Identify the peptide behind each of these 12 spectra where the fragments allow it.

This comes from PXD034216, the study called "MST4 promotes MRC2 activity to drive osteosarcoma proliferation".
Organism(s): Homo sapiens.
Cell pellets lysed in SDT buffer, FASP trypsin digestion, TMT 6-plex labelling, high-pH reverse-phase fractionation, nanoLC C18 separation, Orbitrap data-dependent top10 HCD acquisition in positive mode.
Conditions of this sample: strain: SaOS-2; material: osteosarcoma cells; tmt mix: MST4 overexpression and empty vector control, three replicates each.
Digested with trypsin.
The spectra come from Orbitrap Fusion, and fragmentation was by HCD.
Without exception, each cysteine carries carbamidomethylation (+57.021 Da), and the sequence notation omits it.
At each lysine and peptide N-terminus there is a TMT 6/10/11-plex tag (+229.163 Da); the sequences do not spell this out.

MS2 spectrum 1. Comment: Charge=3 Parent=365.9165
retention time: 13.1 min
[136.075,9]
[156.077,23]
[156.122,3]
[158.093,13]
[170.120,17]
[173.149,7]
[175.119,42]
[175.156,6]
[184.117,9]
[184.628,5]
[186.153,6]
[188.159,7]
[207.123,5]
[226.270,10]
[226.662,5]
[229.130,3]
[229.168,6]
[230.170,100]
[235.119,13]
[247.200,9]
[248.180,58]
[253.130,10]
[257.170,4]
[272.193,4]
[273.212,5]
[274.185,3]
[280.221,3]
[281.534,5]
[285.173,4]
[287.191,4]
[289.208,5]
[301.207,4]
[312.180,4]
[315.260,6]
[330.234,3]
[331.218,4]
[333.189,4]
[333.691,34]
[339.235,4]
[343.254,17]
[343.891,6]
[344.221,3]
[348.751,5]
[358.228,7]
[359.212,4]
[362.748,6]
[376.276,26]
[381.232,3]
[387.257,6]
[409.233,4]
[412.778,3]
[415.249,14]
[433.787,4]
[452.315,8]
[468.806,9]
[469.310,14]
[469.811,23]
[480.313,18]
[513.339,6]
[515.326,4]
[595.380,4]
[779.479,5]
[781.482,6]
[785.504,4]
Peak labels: none
Best match: unknown

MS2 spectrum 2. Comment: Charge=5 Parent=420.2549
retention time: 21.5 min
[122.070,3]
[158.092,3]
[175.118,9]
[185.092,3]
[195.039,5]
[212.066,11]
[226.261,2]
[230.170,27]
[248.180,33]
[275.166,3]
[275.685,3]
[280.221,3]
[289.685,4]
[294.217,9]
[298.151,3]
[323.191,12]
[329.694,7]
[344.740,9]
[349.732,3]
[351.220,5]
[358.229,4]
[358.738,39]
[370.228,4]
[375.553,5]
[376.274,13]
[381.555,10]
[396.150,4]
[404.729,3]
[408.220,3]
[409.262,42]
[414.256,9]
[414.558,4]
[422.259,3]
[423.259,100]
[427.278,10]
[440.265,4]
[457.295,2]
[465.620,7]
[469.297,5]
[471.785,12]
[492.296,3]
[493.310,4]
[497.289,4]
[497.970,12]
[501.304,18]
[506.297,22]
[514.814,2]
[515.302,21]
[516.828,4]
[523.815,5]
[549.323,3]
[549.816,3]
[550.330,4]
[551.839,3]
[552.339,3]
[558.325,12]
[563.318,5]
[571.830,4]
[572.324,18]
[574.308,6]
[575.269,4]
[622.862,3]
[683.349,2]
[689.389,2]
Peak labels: none
Best match: not identified

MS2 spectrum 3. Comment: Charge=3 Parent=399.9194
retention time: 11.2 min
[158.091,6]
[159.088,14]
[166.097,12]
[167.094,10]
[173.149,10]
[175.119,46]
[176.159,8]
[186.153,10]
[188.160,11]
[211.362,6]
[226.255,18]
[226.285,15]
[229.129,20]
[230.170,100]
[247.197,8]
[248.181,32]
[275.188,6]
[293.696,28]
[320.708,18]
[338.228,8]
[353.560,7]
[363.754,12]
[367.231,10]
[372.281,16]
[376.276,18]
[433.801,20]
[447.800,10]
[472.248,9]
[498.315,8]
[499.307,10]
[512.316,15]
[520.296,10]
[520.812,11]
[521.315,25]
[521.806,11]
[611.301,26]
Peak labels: none
Best match: not identified

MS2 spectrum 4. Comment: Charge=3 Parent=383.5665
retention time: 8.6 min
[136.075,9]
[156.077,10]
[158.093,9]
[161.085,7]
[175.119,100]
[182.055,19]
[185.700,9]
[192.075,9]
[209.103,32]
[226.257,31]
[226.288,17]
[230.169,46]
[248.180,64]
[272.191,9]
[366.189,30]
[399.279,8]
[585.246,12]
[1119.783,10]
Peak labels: none
Best match: none found

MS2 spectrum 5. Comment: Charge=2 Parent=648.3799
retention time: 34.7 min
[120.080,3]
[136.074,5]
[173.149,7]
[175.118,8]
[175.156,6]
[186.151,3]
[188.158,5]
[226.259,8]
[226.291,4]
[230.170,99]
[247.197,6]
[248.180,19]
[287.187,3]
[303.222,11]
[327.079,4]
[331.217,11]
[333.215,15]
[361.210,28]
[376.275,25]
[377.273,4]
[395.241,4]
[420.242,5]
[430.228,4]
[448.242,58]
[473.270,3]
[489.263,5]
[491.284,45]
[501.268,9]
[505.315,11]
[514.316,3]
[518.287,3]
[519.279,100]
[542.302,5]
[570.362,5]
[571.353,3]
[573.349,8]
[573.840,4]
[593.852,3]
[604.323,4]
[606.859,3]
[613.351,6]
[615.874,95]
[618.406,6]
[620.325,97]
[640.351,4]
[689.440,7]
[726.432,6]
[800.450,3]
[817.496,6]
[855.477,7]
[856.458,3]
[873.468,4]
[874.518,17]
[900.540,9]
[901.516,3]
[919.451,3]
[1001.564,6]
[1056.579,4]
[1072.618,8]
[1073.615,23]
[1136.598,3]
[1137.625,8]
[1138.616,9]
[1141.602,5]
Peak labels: none
Best match: unidentified

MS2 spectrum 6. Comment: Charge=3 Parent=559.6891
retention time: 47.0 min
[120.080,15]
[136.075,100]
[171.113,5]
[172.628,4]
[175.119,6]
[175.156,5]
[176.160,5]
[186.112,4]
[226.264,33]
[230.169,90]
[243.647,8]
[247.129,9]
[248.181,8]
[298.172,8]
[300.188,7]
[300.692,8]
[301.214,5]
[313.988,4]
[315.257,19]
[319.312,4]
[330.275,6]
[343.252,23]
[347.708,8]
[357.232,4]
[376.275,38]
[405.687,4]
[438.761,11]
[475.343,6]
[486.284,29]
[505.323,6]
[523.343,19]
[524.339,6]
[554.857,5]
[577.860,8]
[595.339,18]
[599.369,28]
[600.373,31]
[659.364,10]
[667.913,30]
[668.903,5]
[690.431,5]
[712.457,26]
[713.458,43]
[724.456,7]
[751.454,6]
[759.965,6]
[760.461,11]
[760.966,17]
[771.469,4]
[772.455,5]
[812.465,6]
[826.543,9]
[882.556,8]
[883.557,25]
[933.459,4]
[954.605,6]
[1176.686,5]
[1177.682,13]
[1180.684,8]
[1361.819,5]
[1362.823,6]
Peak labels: 230.169 = cleaved tag, 376.275 = y1, 667.913 = y7(2+), 343.252 = b1, 315.257 = a1, 523.343 = y2, 120.080 = imm F, 577.860 = b6(2+), 751.454 = y4, 554.857 = y5(2+)
Best match: LPEKLDFK 75%

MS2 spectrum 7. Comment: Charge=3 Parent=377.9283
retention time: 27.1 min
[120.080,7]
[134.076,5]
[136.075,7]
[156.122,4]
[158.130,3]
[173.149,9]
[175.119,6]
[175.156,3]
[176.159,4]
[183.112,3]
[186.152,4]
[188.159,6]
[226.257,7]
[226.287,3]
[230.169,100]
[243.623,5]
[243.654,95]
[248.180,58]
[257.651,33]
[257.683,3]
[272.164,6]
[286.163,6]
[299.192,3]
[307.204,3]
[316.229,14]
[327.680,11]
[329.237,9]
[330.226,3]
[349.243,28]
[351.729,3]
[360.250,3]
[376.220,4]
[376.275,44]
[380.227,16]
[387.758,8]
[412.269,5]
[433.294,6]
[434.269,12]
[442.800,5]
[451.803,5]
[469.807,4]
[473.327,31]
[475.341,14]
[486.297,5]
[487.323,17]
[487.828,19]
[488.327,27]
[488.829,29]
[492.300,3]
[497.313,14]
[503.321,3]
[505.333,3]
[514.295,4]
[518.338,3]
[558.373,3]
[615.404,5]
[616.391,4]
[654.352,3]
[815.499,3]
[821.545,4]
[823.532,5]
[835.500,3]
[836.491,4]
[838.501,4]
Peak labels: none
Best match: no peptide assigned

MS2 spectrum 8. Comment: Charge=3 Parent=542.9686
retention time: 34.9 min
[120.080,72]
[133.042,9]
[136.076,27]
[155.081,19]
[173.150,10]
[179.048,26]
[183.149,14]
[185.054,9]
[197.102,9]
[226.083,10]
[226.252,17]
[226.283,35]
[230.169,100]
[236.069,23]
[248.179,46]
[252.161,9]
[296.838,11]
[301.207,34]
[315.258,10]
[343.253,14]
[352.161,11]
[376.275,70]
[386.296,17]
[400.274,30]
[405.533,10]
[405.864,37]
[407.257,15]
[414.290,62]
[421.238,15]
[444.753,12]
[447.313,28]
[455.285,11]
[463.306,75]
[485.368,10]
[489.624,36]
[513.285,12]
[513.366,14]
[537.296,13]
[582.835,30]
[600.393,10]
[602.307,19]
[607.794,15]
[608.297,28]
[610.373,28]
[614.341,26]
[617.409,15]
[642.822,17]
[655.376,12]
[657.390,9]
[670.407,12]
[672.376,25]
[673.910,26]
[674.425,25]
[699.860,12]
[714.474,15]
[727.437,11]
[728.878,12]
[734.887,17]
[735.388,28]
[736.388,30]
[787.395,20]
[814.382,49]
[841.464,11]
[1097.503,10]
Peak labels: none
Best match: not identified

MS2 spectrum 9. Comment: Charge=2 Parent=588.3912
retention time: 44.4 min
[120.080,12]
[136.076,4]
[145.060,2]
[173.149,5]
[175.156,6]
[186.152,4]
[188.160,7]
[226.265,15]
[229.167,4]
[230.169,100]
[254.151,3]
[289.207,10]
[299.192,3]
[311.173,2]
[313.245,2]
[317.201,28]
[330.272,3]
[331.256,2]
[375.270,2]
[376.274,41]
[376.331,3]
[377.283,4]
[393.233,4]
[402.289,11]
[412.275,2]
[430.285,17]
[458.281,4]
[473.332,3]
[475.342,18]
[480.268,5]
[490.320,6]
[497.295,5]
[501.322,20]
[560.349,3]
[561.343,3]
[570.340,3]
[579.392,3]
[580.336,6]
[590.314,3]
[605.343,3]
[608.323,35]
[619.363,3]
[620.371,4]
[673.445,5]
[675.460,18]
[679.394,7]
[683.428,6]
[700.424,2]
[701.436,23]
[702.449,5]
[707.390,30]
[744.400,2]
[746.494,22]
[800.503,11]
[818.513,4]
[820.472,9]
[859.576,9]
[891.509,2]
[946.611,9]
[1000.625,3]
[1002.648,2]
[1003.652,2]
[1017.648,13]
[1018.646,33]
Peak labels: 230.169 = cleaved tag, 376.274 = y1, 317.201 = b1, 701.436 = b5, 746.494 = y5, 501.322 = b3, 475.342 = y2, 675.460 = y4, 430.285 = b2, 402.289 = a2, 800.503 = b6, 289.207 = a1, 859.576 = y6, 683.428 = b5-H2O, 673.445 = a5, 570.340 = b4-H2O, 412.275 = b2-H2O
Best match: SIASLVK 60%

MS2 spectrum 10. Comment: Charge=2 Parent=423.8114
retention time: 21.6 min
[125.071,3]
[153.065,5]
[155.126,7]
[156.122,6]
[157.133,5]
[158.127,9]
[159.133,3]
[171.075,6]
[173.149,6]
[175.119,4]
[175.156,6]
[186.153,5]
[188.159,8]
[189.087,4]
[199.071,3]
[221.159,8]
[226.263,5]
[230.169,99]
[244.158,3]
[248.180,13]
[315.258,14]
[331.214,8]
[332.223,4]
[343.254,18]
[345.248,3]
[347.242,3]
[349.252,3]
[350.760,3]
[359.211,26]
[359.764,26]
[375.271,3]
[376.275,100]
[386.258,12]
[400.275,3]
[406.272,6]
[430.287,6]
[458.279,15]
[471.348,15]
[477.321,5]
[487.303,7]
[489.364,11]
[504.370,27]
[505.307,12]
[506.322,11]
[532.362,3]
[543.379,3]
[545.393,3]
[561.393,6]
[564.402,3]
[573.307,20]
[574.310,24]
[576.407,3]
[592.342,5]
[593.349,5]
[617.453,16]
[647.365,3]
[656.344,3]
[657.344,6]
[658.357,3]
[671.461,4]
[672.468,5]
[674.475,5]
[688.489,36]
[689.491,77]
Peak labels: none
Best match: no confident match

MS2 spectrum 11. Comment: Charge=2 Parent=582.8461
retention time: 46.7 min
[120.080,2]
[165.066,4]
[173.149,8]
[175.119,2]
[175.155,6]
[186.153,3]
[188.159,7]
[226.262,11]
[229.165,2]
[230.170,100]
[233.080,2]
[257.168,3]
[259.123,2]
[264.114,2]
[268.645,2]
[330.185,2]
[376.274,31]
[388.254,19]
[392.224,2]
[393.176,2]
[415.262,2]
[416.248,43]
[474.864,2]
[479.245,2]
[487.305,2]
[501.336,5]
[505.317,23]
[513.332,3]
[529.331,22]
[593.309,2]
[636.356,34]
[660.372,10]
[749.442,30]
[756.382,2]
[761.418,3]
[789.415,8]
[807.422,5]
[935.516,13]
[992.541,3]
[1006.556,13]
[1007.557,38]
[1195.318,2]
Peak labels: none
Best match: no confident match

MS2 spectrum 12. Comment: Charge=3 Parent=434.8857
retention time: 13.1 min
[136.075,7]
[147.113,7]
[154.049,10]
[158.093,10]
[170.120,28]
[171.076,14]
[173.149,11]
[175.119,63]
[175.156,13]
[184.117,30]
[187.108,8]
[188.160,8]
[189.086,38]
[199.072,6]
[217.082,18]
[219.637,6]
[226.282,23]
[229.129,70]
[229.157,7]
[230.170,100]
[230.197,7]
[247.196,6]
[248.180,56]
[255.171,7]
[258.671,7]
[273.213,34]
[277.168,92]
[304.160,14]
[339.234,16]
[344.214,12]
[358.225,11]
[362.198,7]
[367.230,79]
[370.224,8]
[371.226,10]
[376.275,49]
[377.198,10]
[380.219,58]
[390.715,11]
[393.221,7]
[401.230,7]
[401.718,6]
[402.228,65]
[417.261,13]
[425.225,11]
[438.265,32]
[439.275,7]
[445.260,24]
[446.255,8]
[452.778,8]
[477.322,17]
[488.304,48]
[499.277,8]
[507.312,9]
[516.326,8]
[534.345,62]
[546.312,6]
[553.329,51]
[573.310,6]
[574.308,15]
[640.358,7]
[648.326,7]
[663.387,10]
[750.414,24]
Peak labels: none
Best match: unidentified